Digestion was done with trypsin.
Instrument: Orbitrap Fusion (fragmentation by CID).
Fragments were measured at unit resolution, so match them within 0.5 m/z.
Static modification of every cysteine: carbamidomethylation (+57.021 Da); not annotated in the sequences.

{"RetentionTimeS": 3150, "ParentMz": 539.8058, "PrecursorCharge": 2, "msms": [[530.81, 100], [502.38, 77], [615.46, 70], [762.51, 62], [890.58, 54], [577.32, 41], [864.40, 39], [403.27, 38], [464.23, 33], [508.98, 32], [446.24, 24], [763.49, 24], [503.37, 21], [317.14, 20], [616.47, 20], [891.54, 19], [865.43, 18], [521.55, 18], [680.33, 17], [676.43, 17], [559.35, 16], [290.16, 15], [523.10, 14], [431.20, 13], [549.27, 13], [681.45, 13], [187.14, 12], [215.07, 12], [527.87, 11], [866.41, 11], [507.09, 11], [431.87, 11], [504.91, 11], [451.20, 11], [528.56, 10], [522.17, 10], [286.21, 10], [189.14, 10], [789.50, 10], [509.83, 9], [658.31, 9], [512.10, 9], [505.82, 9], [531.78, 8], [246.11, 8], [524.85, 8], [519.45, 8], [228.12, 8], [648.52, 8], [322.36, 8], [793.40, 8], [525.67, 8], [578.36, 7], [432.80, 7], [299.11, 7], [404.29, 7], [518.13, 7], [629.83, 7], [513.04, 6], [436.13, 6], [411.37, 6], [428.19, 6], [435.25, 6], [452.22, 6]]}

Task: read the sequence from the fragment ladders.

Precursor record: m/z 539.8058 | charge 2+ | neutral mass 1077.597 Da.

y series, reading in from the C-terminus, initial value water plus a proton (19.018):
y2 290.16: +271.14 = maybe D + R; order not shown
y3 403.27: +113.11 = L/I
y4 502.38: +99.11 = V
y5 615.46: +113.08 = L/I
y6 762.51: +147.05 = F
y? 890.58: +128.07 = maybe K/Q, or A + G; order not shown
Step from the last y ion to MH+: 188.02 = maybe G + M, or S + T; order not shown

b-ion series, N-terminus onward, starting at 1.007 (a proton):
b2 189.14: +188.13 = maybe G + M, or S + T; order not shown
b3 246.11: +56.97 = G
b4 317.14: +71.03 = A
b5 464.23: +147.09 = F
b6 577.32: +113.09 = L/I
b7 676.43: +99.11 = V
b8 789.50: +113.07 = L/I
From the end of the b ladder to the whole peptide (MH+, less water): 271.09 = maybe D + R; order not shown

From these steps alone: [188.13 Da]GAFLVL[271.14 Da]. L is written for L/I.

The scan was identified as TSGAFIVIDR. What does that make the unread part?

188.13: TS, 188.080 by calculation
271.14: DR, 271.128 by calculation
The whole peptide comes to 1077.582 Da, against 1077.597 measured.

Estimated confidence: confident
Fragment annotation:
m/z 189.14: b2
m/z 228.12: b3-H2O
m/z 246.11: b3
m/z 290.16: y2
m/z 299.11: b4-H2O
m/z 317.14: b4
m/z 403.27: y3
m/z 404.29: y3 isotope
m/z 446.24: b5-H2O
m/z 464.23: b5
m/z 502.38: y4
m/z 503.37: y4 isotope
m/z 530.81: prec-H2O^2+
m/z 559.35: b6-H2O
m/z 577.32: b6
m/z 578.36: b6 isotope
m/z 615.46: y5
m/z 616.47: y5 isotope
m/z 658.31: b7-H2O
m/z 676.43: b7
m/z 762.51: y6
m/z 763.49: y6 isotope
m/z 789.50: b8
m/z 890.58: y8
m/z 891.54: y8 isotope